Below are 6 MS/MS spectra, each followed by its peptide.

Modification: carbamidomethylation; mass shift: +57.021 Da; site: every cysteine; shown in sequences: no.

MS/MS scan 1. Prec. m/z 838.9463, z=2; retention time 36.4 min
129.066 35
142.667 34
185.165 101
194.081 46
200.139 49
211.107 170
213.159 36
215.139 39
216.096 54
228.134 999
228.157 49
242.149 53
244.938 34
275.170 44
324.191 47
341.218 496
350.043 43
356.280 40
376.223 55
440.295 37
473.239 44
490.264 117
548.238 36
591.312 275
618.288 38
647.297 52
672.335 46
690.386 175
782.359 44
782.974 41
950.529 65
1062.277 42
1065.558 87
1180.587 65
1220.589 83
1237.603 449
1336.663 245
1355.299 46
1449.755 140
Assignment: VQLVGDDLFVTNTQK
P(correct): 0.99
Modifications: none
Mass error: -0.0 ppm
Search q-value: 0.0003
Measured neutral mass: 1675.878 Da
Fragment assignments: 185.165 = internal LV-CO | 200.139 = a2+ | 211.107 = b2-NH3+ | 213.159 = internal LV | 216.096 = internal TN | 228.134 = b2+ | 242.149 = internal QL | 275.170 = y2+ | 324.191 = b3-NH3+ | 341.218 = b3+ | 376.223 = y3+ | 440.295 = b4+ | 473.239 = y4-NH3+ | 490.264 = y4+ | 591.312 = y5+ | 690.386 = y6+ | 950.529 = y8+ | 1065.558 = y9+ | 1180.587 = y10+ | 1220.589 = y11-NH3+ | 1237.603 = y11+ | 1336.663 = y12+ | 1449.755 = y13+

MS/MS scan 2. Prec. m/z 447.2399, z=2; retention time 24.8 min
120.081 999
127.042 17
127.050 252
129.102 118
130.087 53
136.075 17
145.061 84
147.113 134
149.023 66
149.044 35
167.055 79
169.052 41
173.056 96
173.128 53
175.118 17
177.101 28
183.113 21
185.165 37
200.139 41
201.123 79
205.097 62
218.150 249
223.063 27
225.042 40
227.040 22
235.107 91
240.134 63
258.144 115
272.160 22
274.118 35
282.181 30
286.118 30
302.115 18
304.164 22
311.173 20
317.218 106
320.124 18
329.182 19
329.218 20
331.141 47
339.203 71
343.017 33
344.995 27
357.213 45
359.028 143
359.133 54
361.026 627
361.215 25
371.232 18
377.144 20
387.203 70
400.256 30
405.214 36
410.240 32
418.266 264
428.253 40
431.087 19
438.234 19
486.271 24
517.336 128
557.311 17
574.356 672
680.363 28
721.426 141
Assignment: GDFGVTVAK
P(correct): 0.99
Modifications: none
Mass error: -0.2 ppm
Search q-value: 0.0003
Measured neutral mass: 892.465 Da
Fragment assignments: 120.081 = Imm-F | 129.102 = y1-H2O+ | 130.087 = y1-NH3+ | 145.061 = a2+ | 147.113 = y1+ | 173.056 = b2+ | 177.101 = internal FG-CO | 200.139 = y2-H2O+ | 201.123 = y2-NH3+ | 205.097 = internal FG | 218.150 = y2+ | 240.134 = internal GVT-H2O | 258.144 = internal GVT | 272.160 = internal TVA | 302.115 = b3-H2O+ | 304.164 = internal FGV | 317.218 = y3+ | 320.124 = b3+ | 357.213 = internal GVTV | 359.133 = b4-H2O+ | 361.215 = y7++ | 377.144 = b4+ | 400.256 = y4-H2O+ | 405.214 = internal FGVT | 418.266 = y4+ | 438.234 = precursor-H2O++ | 517.336 = y5+ | 574.356 = y6+ | 721.426 = y7+

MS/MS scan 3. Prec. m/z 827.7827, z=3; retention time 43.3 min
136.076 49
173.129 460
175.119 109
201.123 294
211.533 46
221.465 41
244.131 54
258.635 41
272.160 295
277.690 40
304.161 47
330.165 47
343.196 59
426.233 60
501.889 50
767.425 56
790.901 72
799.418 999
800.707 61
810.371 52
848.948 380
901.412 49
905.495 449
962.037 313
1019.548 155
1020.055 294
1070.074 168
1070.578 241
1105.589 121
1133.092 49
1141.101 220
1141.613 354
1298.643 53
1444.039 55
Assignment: TVAATDLLVPGIGELIGGSQREER
P(correct): 0.90
Modifications: none
Mass error: +1.1 ppm
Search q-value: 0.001
Measured neutral mass: 2480.326 Da
Fragment assignments: 173.129 = a2+ | 175.119 = y1+ | 201.123 = b2+ | 244.131 = internal AAT | 272.160 = b3+ | 304.161 = y2+ | 330.165 = internal TDL | 343.196 = b4+ | 426.233 = b5-H2O+ | 767.425 = b8-H2O+ | 790.901 = y15-NH3++ | 799.418 = y15++ | 848.948 = y16++ | 901.412 = y8-NH3+ | 905.495 = y17++ | 962.037 = y18++ | 1019.548 = y19++ | 1020.055 = y19++ isotope | 1070.074 = y20++ | 1070.578 = y20++ isotope | 1105.589 = y21++ | 1141.101 = y22++

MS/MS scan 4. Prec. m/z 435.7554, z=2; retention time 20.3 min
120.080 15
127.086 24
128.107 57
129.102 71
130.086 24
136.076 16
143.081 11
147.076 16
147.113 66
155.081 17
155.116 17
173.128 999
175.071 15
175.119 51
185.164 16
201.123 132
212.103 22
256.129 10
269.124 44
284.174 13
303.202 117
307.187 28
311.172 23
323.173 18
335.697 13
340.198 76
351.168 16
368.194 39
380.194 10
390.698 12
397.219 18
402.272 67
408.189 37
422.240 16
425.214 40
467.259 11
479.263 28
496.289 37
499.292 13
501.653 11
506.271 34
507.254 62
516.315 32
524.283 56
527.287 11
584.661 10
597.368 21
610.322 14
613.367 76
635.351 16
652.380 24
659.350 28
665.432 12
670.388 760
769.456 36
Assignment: TVGPNVGVK
P(correct): 0.99
Modifications: none
Mass error: -0.9 ppm
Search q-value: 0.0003
Measured neutral mass: 869.496 Da
Fragment assignments: 127.086 = internal GP-CO | 129.102 = y1-H2O+ | 130.086 = y1-NH3+ | 147.113 = y1+ | 155.081 = internal GP | 173.128 = a2+ | 201.123 = b2+ | 212.103 = internal PN | 269.124 = internal GPN | 303.202 = y3+ | 307.187 = y6++ | 311.172 = internal PNV | 335.697 = y7++ | 368.194 = internal VGPN | 402.272 = y4+ | 467.259 = internal PNVGV | 499.292 = y5-NH3+ | 516.315 = y5+ | 613.367 = y6+ | 670.388 = y7+ | 769.456 = y8+

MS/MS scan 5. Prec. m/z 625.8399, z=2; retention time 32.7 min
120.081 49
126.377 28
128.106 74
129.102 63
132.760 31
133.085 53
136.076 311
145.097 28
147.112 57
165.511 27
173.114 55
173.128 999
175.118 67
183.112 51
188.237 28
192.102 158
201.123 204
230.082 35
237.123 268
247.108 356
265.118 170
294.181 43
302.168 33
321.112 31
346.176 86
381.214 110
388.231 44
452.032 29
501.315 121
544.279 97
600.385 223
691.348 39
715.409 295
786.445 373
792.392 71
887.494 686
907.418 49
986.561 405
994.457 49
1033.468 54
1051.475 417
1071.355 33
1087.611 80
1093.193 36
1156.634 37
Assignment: YTVTADVLNVR
P(correct): 0.99
Modifications: none
Mass error: -1.1 ppm
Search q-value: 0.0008
Measured neutral mass: 1249.665 Da
Fragment assignments: 136.076 = Imm-Y | 173.128 = internal TV-CO | 175.118 = y1+ | 183.112 = internal TV-H2O | 201.123 = internal TV | 237.123 = a2+ | 247.108 = b2-H2O+ | 265.118 = b2+ | 302.168 = internal TVT | 346.176 = b3-H2O+ | 388.231 = y3+ | 501.315 = y4+ | 600.385 = y5+ | 715.409 = y6+ | 786.445 = y7+ | 887.494 = y8+ | 986.561 = y9+ | 1087.611 = y10+

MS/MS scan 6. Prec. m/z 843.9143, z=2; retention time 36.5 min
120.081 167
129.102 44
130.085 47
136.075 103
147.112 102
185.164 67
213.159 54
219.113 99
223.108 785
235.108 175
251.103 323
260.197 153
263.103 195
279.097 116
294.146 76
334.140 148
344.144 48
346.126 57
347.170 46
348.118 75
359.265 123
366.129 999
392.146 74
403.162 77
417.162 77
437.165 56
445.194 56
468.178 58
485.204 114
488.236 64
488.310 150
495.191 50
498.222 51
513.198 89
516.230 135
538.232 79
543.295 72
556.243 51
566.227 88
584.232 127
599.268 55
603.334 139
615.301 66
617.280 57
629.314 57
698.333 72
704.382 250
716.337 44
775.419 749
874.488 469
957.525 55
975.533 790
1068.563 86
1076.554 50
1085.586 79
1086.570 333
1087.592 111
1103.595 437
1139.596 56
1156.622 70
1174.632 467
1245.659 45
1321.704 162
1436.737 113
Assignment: SYDFAQTVATDEVLK
P(correct): 0.99
Modifications: none
Mass error: -0.5 ppm
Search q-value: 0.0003
Measured neutral mass: 1685.814 Da
Fragment assignments: 120.081 = Imm-F | 129.102 = y1-H2O+ | 130.085 = y1-NH3+ | 136.075 = Imm-Y | 147.112 = y1+ | 185.164 = internal VL-CO | 213.159 = internal VL | 219.113 = internal FA | 223.108 = a2+ | 235.108 = internal DF-CO | 251.103 = b2+ | 260.197 = y2+ | 263.103 = internal DF | 279.097 = internal YD | 334.140 = internal DFA | 344.144 = internal DEV | 346.126 = internal TDE | 347.170 = internal FAQ | 348.118 = b3-H2O+ | 359.265 = y3+ | 366.129 = b3+ | 417.162 = internal ATDE | 445.194 = internal TDEV | 485.204 = a4+ | 488.310 = y4+ | 495.191 = b4-H2O+ | 513.198 = b4+ | 543.295 = y10-H2O++ | 556.243 = a5+ | 566.227 = b5-H2O+ | 584.232 = b5+ | 603.334 = y5+ | 704.382 = y6+ | 775.419 = y7+ | 874.488 = y8+ | 957.525 = y9-H2O+ | 975.533 = y9+ | 1085.586 = y10-H2O+ | 1086.570 = y10-NH3+ | 1103.595 = y10+ | 1156.622 = y11-H2O+ | 1174.632 = y11+ | 1321.704 = y12+ | 1436.737 = y13+

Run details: The digestion used trypsin. MS2 spectra: HCD, acquired on Q Exactive HF.